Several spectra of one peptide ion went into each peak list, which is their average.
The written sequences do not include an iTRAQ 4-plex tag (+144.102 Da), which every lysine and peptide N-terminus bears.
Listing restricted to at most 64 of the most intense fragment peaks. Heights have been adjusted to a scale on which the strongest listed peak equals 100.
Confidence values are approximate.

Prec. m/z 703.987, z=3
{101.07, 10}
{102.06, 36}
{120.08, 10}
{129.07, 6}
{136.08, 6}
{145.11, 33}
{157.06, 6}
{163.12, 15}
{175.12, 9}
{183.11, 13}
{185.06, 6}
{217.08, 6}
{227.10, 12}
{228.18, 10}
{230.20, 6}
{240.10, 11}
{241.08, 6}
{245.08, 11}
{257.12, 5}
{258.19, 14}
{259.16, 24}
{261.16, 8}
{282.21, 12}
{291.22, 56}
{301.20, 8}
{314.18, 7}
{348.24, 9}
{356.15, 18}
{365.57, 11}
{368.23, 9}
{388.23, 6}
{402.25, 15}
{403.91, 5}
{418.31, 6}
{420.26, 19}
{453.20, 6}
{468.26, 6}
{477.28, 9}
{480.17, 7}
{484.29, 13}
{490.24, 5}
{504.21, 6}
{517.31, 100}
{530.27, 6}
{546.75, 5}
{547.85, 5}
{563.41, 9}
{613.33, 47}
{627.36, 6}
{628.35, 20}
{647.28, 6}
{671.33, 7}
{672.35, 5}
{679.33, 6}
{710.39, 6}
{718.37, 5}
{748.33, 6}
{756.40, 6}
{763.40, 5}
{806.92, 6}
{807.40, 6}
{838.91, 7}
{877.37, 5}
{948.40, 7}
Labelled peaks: 291.22 y1+ +K, 420.26 y2+ +E, 517.31 y3+ +P, 259.16 y3++, 258.19 b1+ +L, 484.29 b3+ +PE, 613.33 b4+ +E, 710.39 b5+ +P, 402.25 y2-H2O+, 627.36 y4-H2O+, 628.35 y4-NH3+, 314.18 y4-H2O++, 756.40 y5-NH3+, 230.20 a1+, 671.33 parent-H3PO4+++, 217.08 int. SE, 227.10 int. PE, 245.08 int. ED, 257.12 int. QQ, 356.15 int. PEE, 453.20 int. PEEP, 101.07 Imm-Q, 102.06 Imm-E, 145.11 whole tag
Match: LPEEPS[Phospho]SEDEQQPEK
Conf.: 0.50
Not ruled out: LPEEPSS[Phospho]EDEQQPEK (prob. 0.45)
Taxon: Mus musculus

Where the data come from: Derived from Mus musculus. Fragmented using HCD.